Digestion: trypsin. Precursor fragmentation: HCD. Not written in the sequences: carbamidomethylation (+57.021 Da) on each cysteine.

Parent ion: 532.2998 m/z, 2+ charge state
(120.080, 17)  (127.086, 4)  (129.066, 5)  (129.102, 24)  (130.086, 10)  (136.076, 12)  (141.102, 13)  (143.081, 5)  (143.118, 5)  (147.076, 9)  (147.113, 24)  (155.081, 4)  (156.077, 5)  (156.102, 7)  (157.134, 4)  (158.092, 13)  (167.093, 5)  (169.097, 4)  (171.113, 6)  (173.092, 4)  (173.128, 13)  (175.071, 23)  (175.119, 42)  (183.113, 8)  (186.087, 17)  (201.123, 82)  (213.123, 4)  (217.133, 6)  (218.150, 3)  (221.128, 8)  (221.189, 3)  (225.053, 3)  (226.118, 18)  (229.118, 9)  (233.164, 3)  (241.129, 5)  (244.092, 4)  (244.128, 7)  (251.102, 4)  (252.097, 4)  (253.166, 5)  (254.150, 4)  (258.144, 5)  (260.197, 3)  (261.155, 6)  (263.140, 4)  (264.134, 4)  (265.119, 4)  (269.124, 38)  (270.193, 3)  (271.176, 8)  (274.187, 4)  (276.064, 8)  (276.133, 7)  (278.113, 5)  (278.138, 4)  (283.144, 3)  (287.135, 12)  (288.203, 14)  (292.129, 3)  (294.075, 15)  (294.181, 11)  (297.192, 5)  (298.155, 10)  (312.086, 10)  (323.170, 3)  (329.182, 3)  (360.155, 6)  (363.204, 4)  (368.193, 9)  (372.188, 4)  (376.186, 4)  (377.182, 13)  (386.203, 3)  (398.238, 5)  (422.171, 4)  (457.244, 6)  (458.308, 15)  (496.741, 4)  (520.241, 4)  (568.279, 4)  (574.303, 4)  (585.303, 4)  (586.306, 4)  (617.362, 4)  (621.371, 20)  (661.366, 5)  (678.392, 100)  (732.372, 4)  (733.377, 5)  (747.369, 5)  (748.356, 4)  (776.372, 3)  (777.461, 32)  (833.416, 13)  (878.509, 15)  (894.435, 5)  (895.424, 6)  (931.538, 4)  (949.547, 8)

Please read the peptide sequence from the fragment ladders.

Given a precursor m/z of 532.2998 and a charge of 2+, the neutral mass equals 1062.585 Da.

We read the y series from the C-terminus, starting from water plus a proton (19.018):
y1 175.119: +156.101 = R
y2 288.203: +113.084 = L/I
y4 458.308: +170.105 = a gap, perhaps A + V, or G + L/I
y5 621.371: +163.063 = Y
y6 678.392: +57.021 = G
y7 777.461: +99.069 = V
y8 878.509: +101.048 = T
y9 949.547: +71.038 = A
What is left from the last y ion to MH+: 114.05 = maybe N, or G + G

b ions: N-terminus first, starting mass one proton (1.007):
b2 186.087: +185.080 = a gap, perhaps A + N, or G + Q
b3 287.135: +101.048 = T
b4 386.203: +99.068 = V

Combined: <114.05>ATVGY<170.105>LR. These steps give only the mass of each gap. L = Leu or Ile.

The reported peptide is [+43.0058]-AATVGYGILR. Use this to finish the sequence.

114.05 Da is [+43.0058]-A, whose residues add up to 114.043.
170.105 Da is GI, whose residues add up to 170.106.
The peptide's calculated mass is 1062.582 Da.

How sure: almost certain
Labelled peaks: {"175.119": "y1", "288.203": "y2", "458.308": "y4", "621.371": "y5", "678.392": "y6", "777.461": "y7", "878.509": "y8", "949.547": "y9", "186.087": "b2", "287.135": "b3", "386.203": "b4", "270.193": "y2-H2O", "271.176": "y2-NH3", "661.366": "y6-NH3", "931.538": "y9-H2O", "269.124": "b3-H2O", "368.193": "b4-H2O", "158.092": "a2", "258.144": "internal-TVG", "278.113": "internal-GYG", "329.182": "internal-ATVG", "377.182": "internal-VGYG", "136.076": "imm. Y"}
Further peaks fit a co-eluting peptide: DITFQYFK [z=2] - y1 147.113, b2 229.118, y2 294.181, y3 457.244, y4 585.303, y5 732.372, y6 833.416